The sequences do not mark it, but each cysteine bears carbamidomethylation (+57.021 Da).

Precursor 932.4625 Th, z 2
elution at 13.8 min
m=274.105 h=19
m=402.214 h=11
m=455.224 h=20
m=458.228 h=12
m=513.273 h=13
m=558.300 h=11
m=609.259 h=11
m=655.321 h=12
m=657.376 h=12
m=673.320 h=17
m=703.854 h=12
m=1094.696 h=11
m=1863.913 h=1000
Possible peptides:
1. SDAIAVDEHGNVALAPER (prob. 60%)
Measured neutral mass: 1862.910 Da
Peak assignments: b(3) (274.105); y(4)-NH3 (455.224); b(5) (458.228); y(13) 2+ (703.854); precursor (1863.913)

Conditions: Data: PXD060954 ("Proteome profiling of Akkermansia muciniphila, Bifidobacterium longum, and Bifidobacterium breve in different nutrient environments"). The material is from Akkermansia muciniphila ATCC BAA-835. Cell pellets lysed in 8 M urea, reduced, FASP alkylation and trypsin digestion, C18 ZipTip desalting; nanoElute C18 (25 cm Aurora) separation on a timsTOF Pro in positive DDA-PASEF mode; spectral counting (NSAF) quantification. Experimental condition: strain: ATCC BAA-835; treatment: monoculture; medium: BHI base medium; material: cell pellet; time: 24 h. enzyme=trypsin. Instrument = timsTOF Pro.